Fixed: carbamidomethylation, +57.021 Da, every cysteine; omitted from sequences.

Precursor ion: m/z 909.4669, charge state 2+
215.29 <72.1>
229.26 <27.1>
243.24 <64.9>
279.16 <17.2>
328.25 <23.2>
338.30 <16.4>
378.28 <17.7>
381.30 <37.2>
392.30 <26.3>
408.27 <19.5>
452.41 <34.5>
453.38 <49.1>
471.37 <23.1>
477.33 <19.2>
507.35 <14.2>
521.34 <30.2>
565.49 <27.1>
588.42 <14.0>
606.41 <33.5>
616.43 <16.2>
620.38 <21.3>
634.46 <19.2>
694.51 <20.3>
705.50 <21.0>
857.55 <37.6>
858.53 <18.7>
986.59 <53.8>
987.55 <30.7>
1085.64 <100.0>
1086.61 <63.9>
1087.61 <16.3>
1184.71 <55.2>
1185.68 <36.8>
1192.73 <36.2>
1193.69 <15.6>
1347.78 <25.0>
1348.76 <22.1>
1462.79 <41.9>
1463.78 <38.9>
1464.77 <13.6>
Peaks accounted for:
y9+: 1085.64
a2+: 215.29
b2+: 243.24
y9+ isotope: 1086.61
y10+: 1184.71
y8+: 986.59
b4-H2O+: 453.38
y12+: 1462.79
y12+ isotope: 1463.78
y7+: 857.55
y3+: 381.30
y10+ isotope: 1185.68
y4+: 452.41
a5+: 606.41
y8+ isotope: 987.55
y5+: 565.49
y11+: 1347.78
a3+: 328.25
b4+: 471.37
a6+: 705.50
y6+: 694.51
b5+: 634.46
y7+ isotope: 858.53
b3-H2O+: 338.30
b5-H2O+: 616.43
Call: ELIDYVVEYELAYAK
Chance of being right: 0.99
PTMs: none
Chemical formula: C86H128N16O27
Error: +3.2 ppm
Stretches of unproven order: E1-L2, Y13-K15

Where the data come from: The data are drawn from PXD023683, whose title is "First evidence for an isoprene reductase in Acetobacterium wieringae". Experimental condition: organism: enrichment culture (Acetobacterium wieringae and Comamonas sp.); material: cells; medium: H2/bicarbonate minimal medium; treatment: isoprene; time: 10 days. Digestion: trypsin. Acquisition details: instrument Orbitrap Fusion Lumos, fragmentation HCD. Fragments were measured at unit resolution, so match them within 0.5 m/z.